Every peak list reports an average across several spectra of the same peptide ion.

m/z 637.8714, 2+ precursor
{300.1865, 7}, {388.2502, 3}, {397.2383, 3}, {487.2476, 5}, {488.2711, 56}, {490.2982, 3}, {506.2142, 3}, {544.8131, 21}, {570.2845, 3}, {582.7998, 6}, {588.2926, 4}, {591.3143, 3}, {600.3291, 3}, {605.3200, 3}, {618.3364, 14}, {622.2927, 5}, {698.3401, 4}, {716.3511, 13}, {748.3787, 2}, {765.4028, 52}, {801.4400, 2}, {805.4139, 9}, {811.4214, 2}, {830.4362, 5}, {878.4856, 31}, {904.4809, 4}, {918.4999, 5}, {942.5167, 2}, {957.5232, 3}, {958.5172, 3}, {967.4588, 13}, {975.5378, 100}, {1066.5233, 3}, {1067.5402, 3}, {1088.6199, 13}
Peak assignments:
mz,ion
300.1865,b3
388.2502,y3
397.2383,b4
487.2476,PLFE internal
488.2711,y8²⁺
506.2142,FETQ internal
544.8131,y9²⁺
588.2926,PLFET internal
600.3291,y5-H2O
618.3364,y5
716.3511,PLFETQ internal
748.3787,y6-NH3
765.4028,y6
878.4856,y7
957.5232,y8-H2O
958.5172,y8-NH3
975.5378,y8
1088.6199,y9
Best match: SVLPLFETQIK
Chance of being right: 0.99
PTMs: none
Molecular formula: C60H99N13O17
Share of listed intensity explained: 82%

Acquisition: The sample was prepared from Zea mays. The method of fragmentation was CID.